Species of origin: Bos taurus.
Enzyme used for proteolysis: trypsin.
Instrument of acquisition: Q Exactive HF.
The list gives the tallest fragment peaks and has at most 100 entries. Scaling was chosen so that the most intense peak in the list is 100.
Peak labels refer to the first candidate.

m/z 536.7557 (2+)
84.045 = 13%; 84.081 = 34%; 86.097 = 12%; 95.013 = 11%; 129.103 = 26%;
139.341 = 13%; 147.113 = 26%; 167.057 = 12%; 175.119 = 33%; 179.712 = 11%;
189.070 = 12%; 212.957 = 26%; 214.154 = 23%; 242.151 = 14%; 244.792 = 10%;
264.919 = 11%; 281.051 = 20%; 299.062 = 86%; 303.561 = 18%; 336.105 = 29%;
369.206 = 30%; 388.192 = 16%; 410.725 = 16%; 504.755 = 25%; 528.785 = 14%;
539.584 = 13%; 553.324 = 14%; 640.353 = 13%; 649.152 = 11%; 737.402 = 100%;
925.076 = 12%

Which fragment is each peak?
175.119 is y1 +R, 553.324 is y5, 640.353 is y6 +S, 737.402 is y7 +P, 369.206 is y7^2, 189.070 is b2 +MG, 336.105 is b3 +M[Oxidation], 504.755 is precursor-CH4SO^2, 242.151 is internal GLA, 86.097 is imm(L/I)

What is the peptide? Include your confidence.
MGM[Oxidation]PSGLAHR, 0.90; alternatively M[Oxidation]GMPSGLAHR, 0.05
The peaks do not settle the modification site.

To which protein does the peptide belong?
Pyrroline-5-carboxylate reductase 3 (PYCR3, Q58D08), residues 200 to 209.

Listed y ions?
y1, y5, y6 and y7.

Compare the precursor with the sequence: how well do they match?
The theoretical m/z is 536.7550, which gives an error of +1.4 ppm.

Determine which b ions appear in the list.
b2 and b3.